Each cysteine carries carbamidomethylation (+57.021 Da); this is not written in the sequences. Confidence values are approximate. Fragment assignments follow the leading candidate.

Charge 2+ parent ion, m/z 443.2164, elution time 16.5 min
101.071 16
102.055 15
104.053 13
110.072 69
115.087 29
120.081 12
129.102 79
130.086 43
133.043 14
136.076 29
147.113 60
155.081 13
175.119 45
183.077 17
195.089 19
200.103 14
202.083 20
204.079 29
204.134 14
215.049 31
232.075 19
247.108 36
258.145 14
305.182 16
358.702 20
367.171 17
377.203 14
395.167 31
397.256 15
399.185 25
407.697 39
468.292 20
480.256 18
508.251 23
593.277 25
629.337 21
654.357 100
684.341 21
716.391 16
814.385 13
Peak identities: 147.113: y1, 397.256: y3, 468.292: y4, 654.357: y6, 814.385: y7, 407.697: y7++, 232.075: b2, 129.102: y1-H2O, 130.086: y1-NH3, 399.185: y7-NH3++, 204.079: a2, 395.167: int GEAH, 102.055: imm(E), 110.072: imm(H), 133.043: imm(C(cam))
Top hit: ACGEAHLK, 99%
Elemental formula: C36H60N12O12S
Precursor mass error: +0.9 ppm
Intensity explained: 53%
Cleavages seen: 5 of 7
Protein match: Deoxyribose-phosphate aldolase (DERA, Q9Y315)
Position in protein: 181-188
Taxon: Homo sapiens
Order not shown by the fragments: G3-E4, H6-L7

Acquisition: Origin (species): Homo sapiens. Experimental condition: material: cell line; strain: OVISE. The sample was digested using trypsin. The experiment used HCD for fragmentation.